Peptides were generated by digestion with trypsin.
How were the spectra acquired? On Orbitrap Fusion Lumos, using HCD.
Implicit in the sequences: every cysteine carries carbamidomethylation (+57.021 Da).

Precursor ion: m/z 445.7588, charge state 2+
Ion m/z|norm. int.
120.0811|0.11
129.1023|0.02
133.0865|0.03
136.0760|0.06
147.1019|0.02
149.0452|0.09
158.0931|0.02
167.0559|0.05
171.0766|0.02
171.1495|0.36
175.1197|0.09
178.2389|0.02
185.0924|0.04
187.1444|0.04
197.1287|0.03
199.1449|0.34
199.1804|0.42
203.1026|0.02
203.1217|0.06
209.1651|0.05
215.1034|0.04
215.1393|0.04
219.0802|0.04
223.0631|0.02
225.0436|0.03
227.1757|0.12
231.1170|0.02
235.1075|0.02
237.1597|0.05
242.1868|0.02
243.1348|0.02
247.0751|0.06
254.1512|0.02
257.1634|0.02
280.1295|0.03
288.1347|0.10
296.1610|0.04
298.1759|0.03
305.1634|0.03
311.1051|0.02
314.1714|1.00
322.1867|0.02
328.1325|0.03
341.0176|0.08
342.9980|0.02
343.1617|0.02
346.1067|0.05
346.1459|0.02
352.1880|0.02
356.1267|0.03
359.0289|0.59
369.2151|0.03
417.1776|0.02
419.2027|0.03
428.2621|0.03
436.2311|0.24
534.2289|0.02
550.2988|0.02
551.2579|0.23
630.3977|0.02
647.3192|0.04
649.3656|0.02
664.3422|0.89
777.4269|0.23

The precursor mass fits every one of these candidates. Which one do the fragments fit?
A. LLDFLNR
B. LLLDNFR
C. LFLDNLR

B
b and y ions matched to peaks: 4 for A, 7 for B and 2 for C.

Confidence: 99%
Ion assignments: 120.0811 -> immonium F | 158.0931 -> y(1)-NH3 | 175.1197 -> y(1) | 199.1804 -> a(2) | 209.1651 -> b(2)-H2O | 227.1757 -> b(2) | 305.1634 -> y(2)-NH3 | 322.1867 -> y(2) | 343.1617 -> internal LDN | 419.2027 -> y(3)-NH3 | 436.2311 -> y(3) | 534.2289 -> y(4)-NH3 | 551.2579 -> y(4) | 647.3192 -> y(5)-NH3 | 664.3422 -> y(5) | 777.4269 -> y(6)